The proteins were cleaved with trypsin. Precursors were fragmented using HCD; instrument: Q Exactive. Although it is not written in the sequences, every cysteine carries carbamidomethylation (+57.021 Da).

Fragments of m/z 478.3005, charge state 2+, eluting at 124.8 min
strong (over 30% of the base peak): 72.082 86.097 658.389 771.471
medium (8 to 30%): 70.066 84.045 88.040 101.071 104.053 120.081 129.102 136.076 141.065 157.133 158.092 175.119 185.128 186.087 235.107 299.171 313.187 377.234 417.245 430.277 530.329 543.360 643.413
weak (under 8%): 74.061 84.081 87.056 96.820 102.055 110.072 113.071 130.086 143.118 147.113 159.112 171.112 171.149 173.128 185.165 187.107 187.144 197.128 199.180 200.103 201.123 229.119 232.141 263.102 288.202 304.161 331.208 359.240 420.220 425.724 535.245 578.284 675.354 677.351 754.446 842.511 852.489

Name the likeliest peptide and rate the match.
{"LAQLLLER": "high"}

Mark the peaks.
84.045 Imm-E-18 | 86.097 Imm-L/I | 101.071 Imm-Q | 102.055 Imm-E | 157.133 a2 | 158.092 y1-17 | 175.119 y1 | 185.128 b2 | 200.103 int AQ | 304.161 y2 | 313.187 b3 | 377.234 y6-18^2 | 417.245 y3 | 530.329 y4 | 643.413 y5 | 754.446 y6-17 | 771.471 y6 | 842.511 y7
Looks chimeric with: NAIDLALAR, charge 2, m/z 478.78; its peaks: 186.087 b2 | 299.171 b3 | 359.240 y3 | 430.277 y4 | 543.360 y5 | 658.389 y6